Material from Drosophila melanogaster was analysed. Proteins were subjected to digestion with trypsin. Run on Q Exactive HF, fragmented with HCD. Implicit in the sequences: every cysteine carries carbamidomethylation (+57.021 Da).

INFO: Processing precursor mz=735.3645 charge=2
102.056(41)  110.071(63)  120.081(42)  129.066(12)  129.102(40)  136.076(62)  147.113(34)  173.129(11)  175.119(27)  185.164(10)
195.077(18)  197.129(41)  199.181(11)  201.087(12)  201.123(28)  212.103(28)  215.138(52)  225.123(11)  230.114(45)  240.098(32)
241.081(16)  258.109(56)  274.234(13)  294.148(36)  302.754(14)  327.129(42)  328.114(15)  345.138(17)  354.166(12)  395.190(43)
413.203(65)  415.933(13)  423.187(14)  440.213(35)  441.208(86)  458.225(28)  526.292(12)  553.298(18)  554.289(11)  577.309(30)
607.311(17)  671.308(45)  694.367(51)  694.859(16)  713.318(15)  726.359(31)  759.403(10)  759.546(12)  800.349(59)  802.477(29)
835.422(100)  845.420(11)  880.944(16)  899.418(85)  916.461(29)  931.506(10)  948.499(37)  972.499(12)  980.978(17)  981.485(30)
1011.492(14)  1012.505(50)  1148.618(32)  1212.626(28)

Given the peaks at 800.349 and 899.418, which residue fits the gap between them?
Observed difference: 99.069. Matching residue: valine (V). Residue mass: 99.068.

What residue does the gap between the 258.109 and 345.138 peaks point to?
The interval measures 87.029 and matches serine (S), residue mass 87.032.

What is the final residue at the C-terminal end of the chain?
Lysine, i.e. K.

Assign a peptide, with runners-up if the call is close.
QESLIVETEFM[+15.9949]K (very high)

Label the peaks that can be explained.
102.056 -> immonium E | 120.081 -> immonium F | 129.102 -> y1-18 | 147.113 -> y1 | 173.129 -> int SL-28 | 201.123 -> int SL | 230.114 -> a2 | 240.098 -> b2-18 | 241.081 -> b2-17 | 258.109 -> b2 | 294.148 -> y2 | 327.129 -> b3-18 | 328.114 -> b3-17 | 345.138 -> b3 | 440.213 -> b4-18 | 441.208 -> y7-18^2 | 458.225 -> b4 | 553.298 -> b5-18 | 607.311 -> y5-64 | 671.308 -> y5 | 726.359 -> precursor-18^2 | 800.349 -> y6 | 835.422 -> y7-64 | 899.418 -> y7 | 948.499 -> y8-64 | 1011.492 -> b9-18 | 1012.505 -> y8 | 1148.618 -> y10-64 | 1212.626 -> y10

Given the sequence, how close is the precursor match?
m/z (calc) = 735.3632; error = +1.7 ppm.

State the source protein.
Aldehyde dehydrogenase type III, isoform Q (Aldh-III, A0A0C4DHC8), residues 123 to 134 (other genes whose proteins hold it: 1).